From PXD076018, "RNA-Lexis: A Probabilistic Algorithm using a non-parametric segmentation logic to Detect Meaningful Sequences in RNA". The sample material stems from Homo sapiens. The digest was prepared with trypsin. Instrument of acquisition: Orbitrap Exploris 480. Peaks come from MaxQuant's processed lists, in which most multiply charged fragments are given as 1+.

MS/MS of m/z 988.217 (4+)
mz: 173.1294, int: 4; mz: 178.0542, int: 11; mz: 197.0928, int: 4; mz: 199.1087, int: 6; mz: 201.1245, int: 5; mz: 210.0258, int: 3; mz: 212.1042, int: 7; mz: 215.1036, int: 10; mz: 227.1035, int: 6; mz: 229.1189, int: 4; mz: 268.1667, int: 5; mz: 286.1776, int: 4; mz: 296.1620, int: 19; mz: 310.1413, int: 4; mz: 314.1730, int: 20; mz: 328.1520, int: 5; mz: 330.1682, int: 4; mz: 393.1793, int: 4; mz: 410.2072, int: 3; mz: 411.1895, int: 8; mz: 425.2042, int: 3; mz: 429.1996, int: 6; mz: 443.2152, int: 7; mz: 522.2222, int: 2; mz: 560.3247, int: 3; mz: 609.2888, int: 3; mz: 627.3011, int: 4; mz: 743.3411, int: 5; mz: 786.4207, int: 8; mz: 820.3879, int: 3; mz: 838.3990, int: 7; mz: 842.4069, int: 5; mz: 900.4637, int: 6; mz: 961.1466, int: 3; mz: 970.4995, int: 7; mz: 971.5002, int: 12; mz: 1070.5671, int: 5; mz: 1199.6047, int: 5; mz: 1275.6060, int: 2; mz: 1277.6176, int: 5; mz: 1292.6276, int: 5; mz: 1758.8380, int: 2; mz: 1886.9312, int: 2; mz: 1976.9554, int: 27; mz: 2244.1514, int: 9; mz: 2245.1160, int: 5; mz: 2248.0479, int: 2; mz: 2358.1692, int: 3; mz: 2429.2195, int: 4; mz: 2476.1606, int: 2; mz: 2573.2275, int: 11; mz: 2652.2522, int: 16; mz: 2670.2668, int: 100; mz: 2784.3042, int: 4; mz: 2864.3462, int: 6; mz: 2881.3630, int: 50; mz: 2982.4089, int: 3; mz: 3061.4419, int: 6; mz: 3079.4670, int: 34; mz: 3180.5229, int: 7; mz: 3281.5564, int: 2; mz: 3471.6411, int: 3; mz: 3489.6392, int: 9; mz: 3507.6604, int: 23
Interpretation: (ac)-ATVEPETTPTPNPPTTEEEKTESNQEVANPEHYIK, probability 99%
Modifications: acetylation on the N-terminus; Formula: C169H261N43O66; Calculated mass: 3948.8389 Da; Explained intensity: 77%; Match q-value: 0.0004; Protein match: Eukaryotic translation initiation factor 4E (EIF4E, P06730); Organism: Homo sapiens; Precursor neutral mass: 3948.839 Da; Residues whose order the peaks leave open: A1-T2, P5-E6, T15-E19, T21-Q25, P30-E31, H32-K35
Peak assignments:
mz: 173.1294, int: 4 = int(TV-CO); mz: 178.0542, int: 11 = ?; mz: 197.0928, int: 4 = b2-H2O; mz: 199.1087, int: 6 = int(TP); mz: 201.1245, int: 5 = int(TV); mz: 210.0258, int: 3 = ?; mz: 212.1042, int: 7 = int(PN); mz: 215.1036, int: 10 = b2; mz: 227.1035, int: 6 = int(EP); mz: 229.1189, int: 4 = int(VE); mz: 268.1667, int: 5 = ?; mz: 286.1776, int: 4 = a3; mz: 296.1620, int: 19 = b3-H2O; mz: 310.1413, int: 4 = int(PET-H2O); mz: 314.1730, int: 20 = b3; mz: 328.1520, int: 5 = int(PET); mz: 330.1682, int: 4 = int(TVE); mz: 393.1793, int: 4 = ?; mz: 410.2072, int: 3 = int(PTPN); mz: 411.1895, int: 8 = ?; mz: 425.2042, int: 3 = b4-H2O; mz: 429.1996, int: 6 = int(PETT); mz: 443.2152, int: 7 = b4; mz: 522.2222, int: 2 = ?; mz: 560.3247, int: 3 = y4; mz: 609.2888, int: 3 = ?; mz: 627.3011, int: 4 = int(PETTPT); mz: 743.3411, int: 5 = ?; mz: 786.4207, int: 8 = y6; mz: 820.3879, int: 3 = y14-H2O++; mz: 838.3990, int: 7 = ?; mz: 842.4069, int: 5 = ?; mz: 900.4637, int: 6 = y7; mz: 961.1466, int: 3 = ?; mz: 970.4995, int: 7 = ?; mz: 971.5002, int: 12 = y8; mz: 1070.5671, int: 5 = y9; mz: 1199.6047, int: 5 = y10; mz: 1275.6060, int: 2 = ?; mz: 1277.6176, int: 5 = ?; mz: 1292.6276, int: 5 = ?; mz: 1758.8380, int: 2 = y15; mz: 1886.9312, int: 2 = y16; mz: 1976.9554, int: 27 = ?; mz: 2244.1514, int: 9 = ?; mz: 2245.1160, int: 5 = ?; mz: 2248.0479, int: 2 = ?; mz: 2358.1692, int: 3 = ?; mz: 2429.2195, int: 4 = ?; mz: 2476.1606, int: 2 = y21; mz: 2573.2275, int: 11 = y22; mz: 2652.2522, int: 16 = y23-H2O; mz: 2670.2668, int: 100 = y23; mz: 2784.3042, int: 4 = y24; mz: 2864.3462, int: 6 = y25-NH3; mz: 2881.3630, int: 50 = y25; mz: 2982.4089, int: 3 = y26; mz: 3061.4419, int: 6 = y27-H2O; mz: 3079.4670, int: 34 = y27; mz: 3180.5229, int: 7 = y28; mz: 3281.5564, int: 2 = y29; mz: 3471.6411, int: 3 = ?; mz: 3489.6392, int: 9 = y31-H2O; mz: 3507.6604, int: 23 = y31